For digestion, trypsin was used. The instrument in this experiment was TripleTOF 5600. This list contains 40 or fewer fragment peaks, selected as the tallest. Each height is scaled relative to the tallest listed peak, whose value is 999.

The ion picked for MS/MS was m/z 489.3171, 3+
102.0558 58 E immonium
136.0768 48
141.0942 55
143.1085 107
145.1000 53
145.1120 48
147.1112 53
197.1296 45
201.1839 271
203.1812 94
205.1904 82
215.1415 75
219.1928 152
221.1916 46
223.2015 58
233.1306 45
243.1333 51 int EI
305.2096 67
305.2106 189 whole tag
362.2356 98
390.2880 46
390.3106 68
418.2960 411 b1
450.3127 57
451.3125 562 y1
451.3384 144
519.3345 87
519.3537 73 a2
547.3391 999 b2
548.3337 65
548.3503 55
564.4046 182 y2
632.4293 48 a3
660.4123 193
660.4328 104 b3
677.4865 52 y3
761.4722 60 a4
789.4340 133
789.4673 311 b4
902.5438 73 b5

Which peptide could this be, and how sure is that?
{"[+304.2054]-LEIELLK[+304.2054]": "98%"}

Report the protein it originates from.
Ig-like domain-containing protein (VCAM1, A0ABI7Z2Z2), residues 493 to 499; number of other genes with the same peptide: 1.

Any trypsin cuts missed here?
No site was missed.